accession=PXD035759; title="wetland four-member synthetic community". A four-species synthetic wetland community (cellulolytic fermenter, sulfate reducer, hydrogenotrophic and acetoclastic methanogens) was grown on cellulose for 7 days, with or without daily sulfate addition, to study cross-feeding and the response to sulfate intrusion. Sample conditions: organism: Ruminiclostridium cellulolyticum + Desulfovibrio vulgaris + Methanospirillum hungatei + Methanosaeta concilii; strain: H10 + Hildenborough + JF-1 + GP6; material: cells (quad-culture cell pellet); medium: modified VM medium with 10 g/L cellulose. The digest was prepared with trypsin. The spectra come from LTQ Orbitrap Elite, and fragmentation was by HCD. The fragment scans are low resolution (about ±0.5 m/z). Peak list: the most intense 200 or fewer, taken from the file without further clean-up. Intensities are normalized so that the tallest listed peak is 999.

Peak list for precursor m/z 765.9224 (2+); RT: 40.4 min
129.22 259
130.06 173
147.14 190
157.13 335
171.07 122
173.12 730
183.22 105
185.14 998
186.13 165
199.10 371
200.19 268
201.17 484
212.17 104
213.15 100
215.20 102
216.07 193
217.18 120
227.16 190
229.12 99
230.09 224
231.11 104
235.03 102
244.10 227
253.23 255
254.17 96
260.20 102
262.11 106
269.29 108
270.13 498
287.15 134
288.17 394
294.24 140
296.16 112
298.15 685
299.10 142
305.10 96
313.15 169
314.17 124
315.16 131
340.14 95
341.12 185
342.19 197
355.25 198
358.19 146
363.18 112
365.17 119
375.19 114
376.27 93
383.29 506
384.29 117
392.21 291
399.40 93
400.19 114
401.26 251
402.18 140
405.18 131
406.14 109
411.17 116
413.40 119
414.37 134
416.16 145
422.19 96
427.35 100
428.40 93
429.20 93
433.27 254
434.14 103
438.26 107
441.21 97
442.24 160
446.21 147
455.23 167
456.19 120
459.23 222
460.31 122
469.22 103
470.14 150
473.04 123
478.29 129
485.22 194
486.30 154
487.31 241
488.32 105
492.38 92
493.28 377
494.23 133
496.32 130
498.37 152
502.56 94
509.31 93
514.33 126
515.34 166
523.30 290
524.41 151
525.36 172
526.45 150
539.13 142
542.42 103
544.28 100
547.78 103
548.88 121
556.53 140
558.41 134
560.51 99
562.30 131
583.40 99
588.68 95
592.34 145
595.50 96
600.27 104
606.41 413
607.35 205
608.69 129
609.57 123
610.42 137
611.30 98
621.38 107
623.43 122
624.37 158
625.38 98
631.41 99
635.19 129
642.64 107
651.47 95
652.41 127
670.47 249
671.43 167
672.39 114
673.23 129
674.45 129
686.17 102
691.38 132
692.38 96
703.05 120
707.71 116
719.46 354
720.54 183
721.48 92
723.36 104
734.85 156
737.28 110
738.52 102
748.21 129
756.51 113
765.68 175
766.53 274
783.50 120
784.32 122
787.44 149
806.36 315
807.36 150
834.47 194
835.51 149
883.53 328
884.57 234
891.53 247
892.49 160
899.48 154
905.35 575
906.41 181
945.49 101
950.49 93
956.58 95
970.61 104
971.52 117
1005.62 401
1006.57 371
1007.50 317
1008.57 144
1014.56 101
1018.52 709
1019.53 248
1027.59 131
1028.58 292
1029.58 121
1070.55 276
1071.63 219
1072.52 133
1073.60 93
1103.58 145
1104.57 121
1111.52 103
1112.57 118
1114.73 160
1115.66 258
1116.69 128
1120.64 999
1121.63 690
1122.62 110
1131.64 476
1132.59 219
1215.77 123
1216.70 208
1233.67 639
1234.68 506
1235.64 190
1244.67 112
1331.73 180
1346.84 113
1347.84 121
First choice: IAIIDNGN[+0.9840]LLTSGTK (strong); IAIIDN[+0.9840]GNLLTSGTK (very weak)
Same sequence; the site is what is uncertain.
Modifications: deamidation on N8; Chemical formula: C66H115N17O24; Monoisotopic mass: 1529.8301 Da; Explained intensity: 26%; Cleavages seen: 11 of 14; From protein: ABC transporter related (Ccel_0966, B8I968); Location: 199-213; Organism: Ruminiclostridium cellulolyticum; Measured neutral mass: 1529.830 Da
Ions assigned for the first candidate: 147.14 is y1 +K | 392.21 is y4 +SGT | 493.28 is y5 +T | 606.41 is y6 +L | 719.46 is y7 +L | 834.47 is y8 +N[+0.9840] | 891.53 is y9 +G | 1005.62 is y10 +N | 1120.64 is y11 +D | 1233.67 is y12 +I | 1346.84 is y13 +I | 185.14 is b2 +IA | 298.15 is b3 +I | 288.17 is y3-NH3 | 157.13 is a2 | 270.13 is a3 | 383.29 is a4 | 498.37 is a5 | 494.23 is y5 isotope | 607.35 is y6 isotope | 720.54 is y7 isotope | 892.49 is y9 isotope | 1121.63 is y11 isotope | 1234.68 is y12 isotope